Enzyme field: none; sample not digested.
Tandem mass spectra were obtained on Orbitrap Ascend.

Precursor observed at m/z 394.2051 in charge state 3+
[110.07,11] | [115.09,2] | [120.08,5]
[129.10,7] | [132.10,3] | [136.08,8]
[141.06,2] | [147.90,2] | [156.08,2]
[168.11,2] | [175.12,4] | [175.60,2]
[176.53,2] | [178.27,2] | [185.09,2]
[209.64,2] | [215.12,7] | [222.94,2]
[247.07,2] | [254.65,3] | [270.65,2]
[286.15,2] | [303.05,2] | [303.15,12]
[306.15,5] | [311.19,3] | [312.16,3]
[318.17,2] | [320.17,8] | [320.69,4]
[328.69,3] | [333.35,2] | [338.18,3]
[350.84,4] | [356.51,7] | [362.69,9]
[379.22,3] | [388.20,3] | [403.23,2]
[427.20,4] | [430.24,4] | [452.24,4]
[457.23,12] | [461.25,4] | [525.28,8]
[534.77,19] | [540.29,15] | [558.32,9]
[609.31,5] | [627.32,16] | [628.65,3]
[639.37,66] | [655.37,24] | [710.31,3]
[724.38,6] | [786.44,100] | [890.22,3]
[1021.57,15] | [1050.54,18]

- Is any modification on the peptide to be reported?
  Modifications to report: none.

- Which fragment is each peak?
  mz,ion
132.10,y1
403.23,y3
540.29,y4
270.65,y4++
627.32,y5
724.38,y6
362.69,y6++
320.17,b2
457.23,b3
609.31,y5-H2O
303.15,b2-NH3
312.16,b5-H2O++
388.20,p-H2O+++
110.07,H immonium
136.08,Y immonium

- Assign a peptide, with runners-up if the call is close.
  YRHPSHRDL (0.99)

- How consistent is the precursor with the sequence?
  m/z (calc) = 394.2039; error = +3.2 ppm.